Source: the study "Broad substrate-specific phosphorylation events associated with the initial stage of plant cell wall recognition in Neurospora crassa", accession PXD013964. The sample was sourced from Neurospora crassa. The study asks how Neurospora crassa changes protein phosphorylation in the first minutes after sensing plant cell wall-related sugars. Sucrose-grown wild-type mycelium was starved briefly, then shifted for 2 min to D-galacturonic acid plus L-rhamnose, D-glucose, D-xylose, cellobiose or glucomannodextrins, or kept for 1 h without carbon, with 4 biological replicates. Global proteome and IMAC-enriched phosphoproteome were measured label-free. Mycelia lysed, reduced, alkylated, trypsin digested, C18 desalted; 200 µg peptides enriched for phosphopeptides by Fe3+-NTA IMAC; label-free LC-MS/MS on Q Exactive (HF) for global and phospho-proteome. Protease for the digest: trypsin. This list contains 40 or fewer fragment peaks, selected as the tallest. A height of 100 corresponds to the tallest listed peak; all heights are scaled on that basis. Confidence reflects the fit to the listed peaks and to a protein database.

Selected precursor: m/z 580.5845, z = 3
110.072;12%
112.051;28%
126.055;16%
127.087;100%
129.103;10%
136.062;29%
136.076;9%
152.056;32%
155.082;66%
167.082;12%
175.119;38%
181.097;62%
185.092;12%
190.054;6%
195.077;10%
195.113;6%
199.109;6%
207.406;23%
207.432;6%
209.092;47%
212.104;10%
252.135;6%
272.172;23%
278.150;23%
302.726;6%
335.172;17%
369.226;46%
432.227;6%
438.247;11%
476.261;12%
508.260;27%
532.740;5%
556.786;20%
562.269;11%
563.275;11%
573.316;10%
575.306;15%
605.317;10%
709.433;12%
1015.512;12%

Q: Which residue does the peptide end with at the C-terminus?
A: R, that is, arginine.

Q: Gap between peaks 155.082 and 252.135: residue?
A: Observed difference: 97.053. Matching residue: proline (P). Residue mass: 97.053.

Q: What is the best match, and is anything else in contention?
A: GPPT(+79.97)PPPPVM(+15.99)HS(+79.97)PPR
Assignment confidence: high, 99%

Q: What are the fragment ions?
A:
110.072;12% imm. H
112.051;28% n/a
126.055;16% n/a
127.087;100% a2
129.103;10% n/a
136.062;29% n/a
136.076;9% n/a
152.056;32% n/a
155.082;66% b2
167.082;12% n/a
175.119;38% y1
181.097;62% n/a
185.092;12% n/a
190.054;6% n/a
195.077;10% n/a
195.113;6% int PP
199.109;6% n/a
207.406;23% n/a
207.432;6% n/a
209.092;47% n/a
212.104;10% n/a
252.135;6% b3
272.172;23% y2
278.150;23% n/a
302.726;6% n/a
335.172;17% b4-98
369.226;46% y3
432.227;6% b5-98
438.247;11% y4-98
476.261;12% n/a
508.260;27% y9-98^2+
532.740;5% n/a
556.786;20% y10-98^2+
562.269;11% n/a
563.275;11% n/a
573.316;10% n/a
575.306;15% y5-98
605.317;10% y11-98^2+
709.433;12% n/a
1015.512;12% y9-98

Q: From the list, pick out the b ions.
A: b2 and b3.

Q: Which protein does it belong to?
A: Pre-mRNA-processing protein 45 (NCU03799, Q1K7H1), residues 230 to 244.

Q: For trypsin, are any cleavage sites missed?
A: No missed cleavages.

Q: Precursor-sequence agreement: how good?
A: A theoretical m/z of 580.5841 puts the error at +0.8 ppm.